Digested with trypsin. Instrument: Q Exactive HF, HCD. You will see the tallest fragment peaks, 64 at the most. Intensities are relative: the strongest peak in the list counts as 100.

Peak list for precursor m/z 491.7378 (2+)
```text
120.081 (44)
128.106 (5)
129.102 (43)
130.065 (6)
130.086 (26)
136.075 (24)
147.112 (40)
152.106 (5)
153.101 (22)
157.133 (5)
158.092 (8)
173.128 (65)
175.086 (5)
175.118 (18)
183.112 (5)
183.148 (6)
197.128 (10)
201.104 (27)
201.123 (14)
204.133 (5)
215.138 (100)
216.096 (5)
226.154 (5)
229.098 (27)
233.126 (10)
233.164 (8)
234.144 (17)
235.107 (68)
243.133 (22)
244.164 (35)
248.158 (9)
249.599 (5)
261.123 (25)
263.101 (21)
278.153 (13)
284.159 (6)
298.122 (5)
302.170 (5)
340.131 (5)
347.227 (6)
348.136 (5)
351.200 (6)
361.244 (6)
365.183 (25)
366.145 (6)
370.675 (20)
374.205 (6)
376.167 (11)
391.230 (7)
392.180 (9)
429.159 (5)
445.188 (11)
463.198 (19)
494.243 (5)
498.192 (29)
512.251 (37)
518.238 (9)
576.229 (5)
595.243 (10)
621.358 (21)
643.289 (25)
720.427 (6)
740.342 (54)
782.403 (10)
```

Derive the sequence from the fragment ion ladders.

Precursor (2+) at m/z 491.7378: neutral mass 981.461 Da.

The y ladder begins at 19.018 (water plus a proton) and is read from the C-terminus:
y1 147.112: +128.094 = K
y2 278.153: +131.041 = M
y3 365.183: +87.030 = S
y4 512.251: +147.068 = F
y5 643.289: +131.038 = M
y6 740.342: +97.053 = P
Gap from the last y ion to MH+: 242.13 = a gap consistent with E + L/I, or K + N

What the steps support is (242.13 Da)PMFSMK; they leave the rest open.

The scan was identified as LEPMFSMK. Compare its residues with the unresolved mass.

LE accounts for the 242.13 gap (calc. 242.127).
Total: 981.466 Da calculated, 981.461 Da from the precursor.

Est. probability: 0.99
Annotation: 120.081 [immonium F] | 129.102 [y1-H2O] | 130.086 [y1-NH3] | 147.112 [y1] | 215.138 [a2] | 243.133 [b2] | 261.123 [y2-NH3] | 278.153 [y2] | 348.136 [MFS-H2O internal] | 365.183 [y3] | 366.145 [MFS internal] | 370.675 [y6(2+)] | 376.167 [PMF internal] | 463.198 [PMFS internal] | 494.243 [y4-H2O] | 512.251 [y4] | 643.289 [y5] | 740.342 [y6]